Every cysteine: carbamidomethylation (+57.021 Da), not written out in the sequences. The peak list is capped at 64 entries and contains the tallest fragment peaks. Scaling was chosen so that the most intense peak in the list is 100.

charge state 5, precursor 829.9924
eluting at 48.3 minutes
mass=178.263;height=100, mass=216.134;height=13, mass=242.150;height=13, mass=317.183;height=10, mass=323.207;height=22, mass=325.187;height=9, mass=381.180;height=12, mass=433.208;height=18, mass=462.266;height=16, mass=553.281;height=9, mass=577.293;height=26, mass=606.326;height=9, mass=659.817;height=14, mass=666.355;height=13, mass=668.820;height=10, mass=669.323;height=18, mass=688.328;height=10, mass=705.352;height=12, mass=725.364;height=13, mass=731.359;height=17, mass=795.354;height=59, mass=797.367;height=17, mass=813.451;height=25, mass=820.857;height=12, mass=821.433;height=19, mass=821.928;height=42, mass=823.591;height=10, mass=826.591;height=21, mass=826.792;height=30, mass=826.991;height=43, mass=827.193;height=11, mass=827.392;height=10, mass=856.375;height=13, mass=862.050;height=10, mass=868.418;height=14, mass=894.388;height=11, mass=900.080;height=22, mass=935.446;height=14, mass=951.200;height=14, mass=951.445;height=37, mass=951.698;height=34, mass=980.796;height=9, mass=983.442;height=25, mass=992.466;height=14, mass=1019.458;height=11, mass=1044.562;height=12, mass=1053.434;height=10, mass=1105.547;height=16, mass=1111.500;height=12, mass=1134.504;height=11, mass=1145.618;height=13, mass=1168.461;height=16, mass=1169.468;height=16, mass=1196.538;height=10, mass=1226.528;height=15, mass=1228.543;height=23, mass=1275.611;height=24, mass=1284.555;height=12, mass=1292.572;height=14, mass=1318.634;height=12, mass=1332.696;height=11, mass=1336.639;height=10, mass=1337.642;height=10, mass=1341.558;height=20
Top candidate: ESKPPKPADEEAGIIQTSTEHIFSEQKDEEPTTDM[Oxidation]SK
Estimated probability: 90%
PTMs: oxidation on M35; Chemical formula: C175H277N45O69S; Intensity explained: 42%; Backbone bonds with an ion: 12 of 36; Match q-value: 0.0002; Protein: Microtubule-associated protein (MAP2, A0A8I5R684); Neutral mass: 4144.926 Da; Order taken from the database: E1-G13, T17-S18, T19-E20, H21-I22, S24-K27, P31-D34, M35-K37
Explained peaks:
216.134: y2-H2O+
242.150: internal AGI
317.183: a3+
323.207: internal KPP
325.187: b6-H2O++
381.180: y3+
606.326: internal PPKPAD
659.817: b13-H2O++
668.820: b13++
725.364: b14++
731.359: y7-CH4SO+
795.354: y7+
820.857: y14++
826.591: prec-NH3^5
826.792: prec-NH3^5 M+1
826.991: prec-NH3^5 M+2
827.193: prec-NH3^5 M+3
862.050: y22+++
894.388: y15++
1019.458: y17++
1053.434: y9+
1134.504: y19++
1168.461: y10+
1169.468: y10+ M+1
1196.538: y21-CH4SO++
1228.543: y21++
1292.572: y22++
1318.634: b13-H2O+
1336.639: b13+
1337.642: b13+ M+1

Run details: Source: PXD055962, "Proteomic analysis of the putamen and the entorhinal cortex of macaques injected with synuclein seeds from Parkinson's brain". The sample: organism: Papio (baboon). The protease used was trypsin. Instrument = Orbitrap Fusion Lumos; fragmentation = HCD.